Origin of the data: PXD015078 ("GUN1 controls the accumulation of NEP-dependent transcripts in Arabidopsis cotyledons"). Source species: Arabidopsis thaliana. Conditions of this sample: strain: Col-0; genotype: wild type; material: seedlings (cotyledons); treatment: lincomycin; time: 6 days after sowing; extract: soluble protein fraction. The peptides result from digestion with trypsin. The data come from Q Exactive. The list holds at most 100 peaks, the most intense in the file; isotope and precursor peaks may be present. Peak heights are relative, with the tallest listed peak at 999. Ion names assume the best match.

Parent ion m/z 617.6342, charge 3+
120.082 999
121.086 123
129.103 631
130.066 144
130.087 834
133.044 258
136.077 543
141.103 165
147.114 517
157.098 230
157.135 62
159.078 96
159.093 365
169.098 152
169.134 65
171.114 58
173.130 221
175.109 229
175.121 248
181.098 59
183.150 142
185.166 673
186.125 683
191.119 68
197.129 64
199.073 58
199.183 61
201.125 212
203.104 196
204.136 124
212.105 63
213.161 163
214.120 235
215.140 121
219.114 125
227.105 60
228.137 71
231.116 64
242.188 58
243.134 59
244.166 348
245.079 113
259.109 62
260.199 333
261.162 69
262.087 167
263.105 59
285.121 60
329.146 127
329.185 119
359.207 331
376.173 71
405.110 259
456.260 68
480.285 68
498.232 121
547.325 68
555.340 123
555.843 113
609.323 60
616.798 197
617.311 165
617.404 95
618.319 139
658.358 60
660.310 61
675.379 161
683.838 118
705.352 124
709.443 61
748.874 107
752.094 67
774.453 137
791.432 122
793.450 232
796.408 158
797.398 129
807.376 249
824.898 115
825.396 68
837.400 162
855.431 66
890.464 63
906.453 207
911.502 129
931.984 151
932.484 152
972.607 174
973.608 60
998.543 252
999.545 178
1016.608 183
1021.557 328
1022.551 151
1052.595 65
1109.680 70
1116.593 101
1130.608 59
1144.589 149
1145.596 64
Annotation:
| m/z | ion |
|---|---|
| 147.114 | y1 +K |
| 260.199 | y2 +L |
| 547.325 | y4 +TW |
| 675.379 | y5 +Q |
| 774.453 | y6 +V |
| 911.502 | y7 +H |
| 456.260 | y7^2 |
| 998.543 | y8 +S |
| 824.898 | y13^2 |
| 203.104 | b2 +TT |
| 129.103 | y1-H2O |
| 130.087 | y1-NH3 |
| 242.188 | y2-H2O |
| 658.358 | y5-NH3 |
| 329.185 | y5-H2O^2 |
| 175.109 | a2 |
| 405.110 | internal C[Carbamidomethyl]ED |
| 120.082 | Imm-F |
| 133.044 | Imm-C(cam) |
| 159.093 | Imm-W |
| 121.086 | Imm-F iso1 |
| 825.396 | y13^2 iso1 |
| 999.545 | y8 iso1 |
Peptide call: TTC[Carbamidomethyl]EDFVSHVQTWLK
Estimated confidence: near certain, 99%
Calculated monoisotopic mass: 1849.8669 Da
Bonds covered: 8 of 14
Residues whose order the peaks leave open: C3-V7, T12-W13